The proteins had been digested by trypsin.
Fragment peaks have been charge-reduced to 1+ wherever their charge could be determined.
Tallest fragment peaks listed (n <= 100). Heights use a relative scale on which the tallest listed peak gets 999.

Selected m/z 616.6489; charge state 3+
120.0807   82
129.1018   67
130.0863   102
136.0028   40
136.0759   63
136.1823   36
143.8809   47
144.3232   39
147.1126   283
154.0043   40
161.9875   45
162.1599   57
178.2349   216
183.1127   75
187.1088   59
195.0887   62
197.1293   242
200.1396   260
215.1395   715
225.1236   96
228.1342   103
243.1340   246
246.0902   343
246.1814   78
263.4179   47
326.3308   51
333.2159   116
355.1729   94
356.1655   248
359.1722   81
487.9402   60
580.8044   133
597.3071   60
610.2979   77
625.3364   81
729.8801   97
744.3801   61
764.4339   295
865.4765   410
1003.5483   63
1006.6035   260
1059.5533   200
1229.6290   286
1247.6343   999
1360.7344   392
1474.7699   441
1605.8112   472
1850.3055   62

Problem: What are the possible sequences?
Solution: ELMNISTGHTGNIFSVK 0.99

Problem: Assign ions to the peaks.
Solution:
147.1126	y1
246.1814	y2
333.2159	y3
764.4339	y7
865.4765	y8
1059.5533	y10
580.8044	y11++
1247.6343	y12
1360.7344	y13
1474.7699	y14
1605.8112	y15
243.1340	b2
129.1018	y1-H2O
130.0863	y1-NH3
1229.6290	y12-H2O
225.1236	b2-H2O
356.1655	b3-H2O
215.1395	a2
187.1088	internal SV
195.0887	internal GH
200.1396	internal NI-CO
228.1342	internal NI
246.0902	internal MN
359.1722	internal LMN
120.0807	imm(F)